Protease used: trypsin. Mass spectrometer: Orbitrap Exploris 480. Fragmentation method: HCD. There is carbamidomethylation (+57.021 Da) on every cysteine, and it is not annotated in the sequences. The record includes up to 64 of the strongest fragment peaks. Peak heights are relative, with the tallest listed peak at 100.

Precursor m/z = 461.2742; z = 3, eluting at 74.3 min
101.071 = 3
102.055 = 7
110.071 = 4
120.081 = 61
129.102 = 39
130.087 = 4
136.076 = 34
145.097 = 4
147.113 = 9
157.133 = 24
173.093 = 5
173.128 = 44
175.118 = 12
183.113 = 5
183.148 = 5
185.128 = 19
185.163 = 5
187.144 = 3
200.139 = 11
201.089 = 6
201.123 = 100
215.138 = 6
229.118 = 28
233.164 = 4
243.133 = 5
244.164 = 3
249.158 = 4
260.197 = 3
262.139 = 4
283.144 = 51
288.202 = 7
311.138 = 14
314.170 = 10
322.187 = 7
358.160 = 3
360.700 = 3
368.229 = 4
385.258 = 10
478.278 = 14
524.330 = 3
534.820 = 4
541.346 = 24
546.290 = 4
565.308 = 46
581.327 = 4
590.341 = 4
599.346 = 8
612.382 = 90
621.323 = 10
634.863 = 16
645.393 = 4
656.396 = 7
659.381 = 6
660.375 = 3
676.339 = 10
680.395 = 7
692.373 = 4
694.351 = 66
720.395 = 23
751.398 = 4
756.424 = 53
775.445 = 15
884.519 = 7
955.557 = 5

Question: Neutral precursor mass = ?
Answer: It comes to 1380.801 Da, via (m/z − 1.00728) × 3.

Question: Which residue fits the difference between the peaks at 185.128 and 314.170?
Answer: Observed difference: 129.042. Matching residue: glutamate (E). Residue mass: 129.043.

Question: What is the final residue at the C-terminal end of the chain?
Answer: That is arginine (R).

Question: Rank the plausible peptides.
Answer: {"IAELAKPIEELR": "99%"}

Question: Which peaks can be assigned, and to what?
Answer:
m/z 756.424: y6
m/z 157.133: a2
m/z 185.128: b2
m/z 634.863: y11++
m/z 478.278: y8++
m/z 175.118: y1
m/z 314.170: b3
m/z 599.346: y10++
m/z 884.519: y7
m/z 288.202: y2
m/z 102.055: imm E
m/z 955.557: y8
m/z 534.820: y9++
m/z 546.290: y4
m/z 590.341: y10-H2O++